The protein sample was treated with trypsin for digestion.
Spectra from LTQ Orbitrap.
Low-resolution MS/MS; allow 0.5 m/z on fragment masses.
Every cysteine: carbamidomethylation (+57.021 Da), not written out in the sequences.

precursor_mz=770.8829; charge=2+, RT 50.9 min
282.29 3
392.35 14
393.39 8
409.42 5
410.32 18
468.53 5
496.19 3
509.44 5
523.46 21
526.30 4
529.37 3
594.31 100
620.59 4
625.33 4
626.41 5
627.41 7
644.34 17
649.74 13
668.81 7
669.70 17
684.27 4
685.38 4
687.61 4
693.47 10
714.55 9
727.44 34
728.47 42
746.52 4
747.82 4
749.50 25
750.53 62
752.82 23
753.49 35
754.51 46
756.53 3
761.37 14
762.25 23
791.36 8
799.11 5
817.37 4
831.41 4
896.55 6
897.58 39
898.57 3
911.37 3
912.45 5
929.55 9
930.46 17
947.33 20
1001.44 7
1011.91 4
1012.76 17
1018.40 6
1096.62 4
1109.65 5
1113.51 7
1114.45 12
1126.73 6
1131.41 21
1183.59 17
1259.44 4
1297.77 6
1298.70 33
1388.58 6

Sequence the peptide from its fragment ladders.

Neutral precursor mass: 1539.751 Da, from m/z 770.8829 at charge 2+.

For the y series, read from the C-terminus and start from water plus a proton (19.018):
y? 282.29: +263.27 = unidentified residues
y? 410.32: +128.03 = K/Q
y? 523.46: +113.14 = L/I
y? 594.31: +70.85 = A
y? 693.47: +99.16 = V
y? 750.53: +57.06 = G
y? 897.58: +147.05 = F
y? 1012.76: +115.18 = D
y? 1126.73: +113.97 = N
y? 1183.59: +56.86 = G
y? 1298.70: +115.11 = D
From the last y ion to the whole peptide (MH+): 242.06 = perhaps E + L/I, or K/Q + N (order unknown)

b series from the N-terminal end, starting value H+ (1.007):
b? 529.37: +528.36 = unidentified residues
b? 644.34: +114.97 = D
b? 791.36: +147.02 = F
b? 947.33: +155.97 = perhaps R, or G + V (order unknown)
b? 1018.40: +71.07 = A
b? 1388.58: +370.18 = unidentified residues
End of the b ladder to MH+ - H2O: 134.17 = unidentified residues

Between the cleavages of b 1388.58 and y 282.29, by the precursor mass: 129.10 = E

The steps fix {242.06}DGNDFGVAL(K/Q)E{134.17}, where a mass stands for residues that they leave open. L is written for L/I.

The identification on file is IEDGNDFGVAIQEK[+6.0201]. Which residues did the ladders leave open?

IE weighs 242.127, for the gap of 242.06.
K[+6.0201] weighs 134.115, for the gap of 134.17.
The peptide's calculated mass is 1539.751 Da.

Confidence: very high
Assignments: y2 at 282.29, y3-H2O at 392.35, y3 at 410.32, y4 at 523.46, b5 at 529.37, y5 at 594.31, b6-H2O at 626.41, b6-NH3 at 627.41, b6 at 644.34, y12²⁺ at 649.74, y6 at 693.47, y13²⁺ at 714.55, y7 at 750.53, p-H2O²⁺ at 762.25, b7 at 791.36, b8-NH3 at 831.41, y8 at 897.58, y8 isotope at 898.57, b9-H2O at 929.55, b9-NH3 at 930.46, b9 at 947.33, b10-NH3 at 1001.44, y9 at 1012.76, b10 at 1018.40, y10-NH3 at 1109.65, b11-H2O at 1113.51, y10 at 1126.73, y11 at 1183.59, y12 at 1298.70, b13 at 1388.58